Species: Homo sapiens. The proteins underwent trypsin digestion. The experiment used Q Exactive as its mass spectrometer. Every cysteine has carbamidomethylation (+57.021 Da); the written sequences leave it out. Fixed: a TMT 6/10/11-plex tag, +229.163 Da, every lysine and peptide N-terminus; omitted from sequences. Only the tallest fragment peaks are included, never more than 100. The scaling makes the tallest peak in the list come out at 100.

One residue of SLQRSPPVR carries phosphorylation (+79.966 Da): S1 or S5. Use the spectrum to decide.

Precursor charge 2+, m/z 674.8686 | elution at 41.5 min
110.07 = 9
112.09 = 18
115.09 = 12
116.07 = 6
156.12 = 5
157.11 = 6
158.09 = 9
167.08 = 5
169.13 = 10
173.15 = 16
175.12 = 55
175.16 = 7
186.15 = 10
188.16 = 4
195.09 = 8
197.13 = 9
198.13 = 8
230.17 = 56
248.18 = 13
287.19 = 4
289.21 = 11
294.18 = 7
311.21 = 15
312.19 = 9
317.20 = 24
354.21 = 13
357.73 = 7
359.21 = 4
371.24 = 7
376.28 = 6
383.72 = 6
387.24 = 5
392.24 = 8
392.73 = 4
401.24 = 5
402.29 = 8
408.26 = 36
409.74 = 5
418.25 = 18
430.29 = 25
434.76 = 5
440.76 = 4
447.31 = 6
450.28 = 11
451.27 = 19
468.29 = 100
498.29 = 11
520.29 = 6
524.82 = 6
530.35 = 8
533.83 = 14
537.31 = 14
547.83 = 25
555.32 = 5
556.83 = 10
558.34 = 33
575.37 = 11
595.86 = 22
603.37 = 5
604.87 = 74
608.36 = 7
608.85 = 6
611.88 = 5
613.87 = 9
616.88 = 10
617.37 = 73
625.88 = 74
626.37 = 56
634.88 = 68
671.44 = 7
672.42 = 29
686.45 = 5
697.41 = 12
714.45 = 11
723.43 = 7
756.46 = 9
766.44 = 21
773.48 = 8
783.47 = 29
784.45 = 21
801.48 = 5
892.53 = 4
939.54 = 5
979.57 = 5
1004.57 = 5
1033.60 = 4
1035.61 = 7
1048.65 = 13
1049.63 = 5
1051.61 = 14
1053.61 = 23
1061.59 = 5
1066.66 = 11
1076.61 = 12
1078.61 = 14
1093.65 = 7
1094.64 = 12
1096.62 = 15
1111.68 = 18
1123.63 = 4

For b1+ at 317.20, b2+ at 430.29 and b3+ at 558.34, S5 gives a match and placement on S1 gives none. The site is S5, that is, SLQRS[Phospho]PPVR.

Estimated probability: 0.99
Peak assignments:
468.29,y4+
625.88,precursor-H3PO4++
230.17,intact tag
175.12,y1+
558.34,b3+
783.47,b5-H3PO4+
430.29,b2+
317.20,b1+
451.27,y4-NH3+
112.09,R-NH3 immonium
537.31,y5-H3PO4+
354.21,y3-NH3+
697.41,b4-NH3+
714.45,b4+
450.28,y4-H2O+
289.21,a1+
158.09,y1-NH3+
392.24,b5-H3PO4++
530.35,a3+
402.29,a2+
294.18,internal PPV
371.24,y3+
357.73,b4++
157.11,y1-H2O+
686.45,a4+
440.76,b6-H3PO4++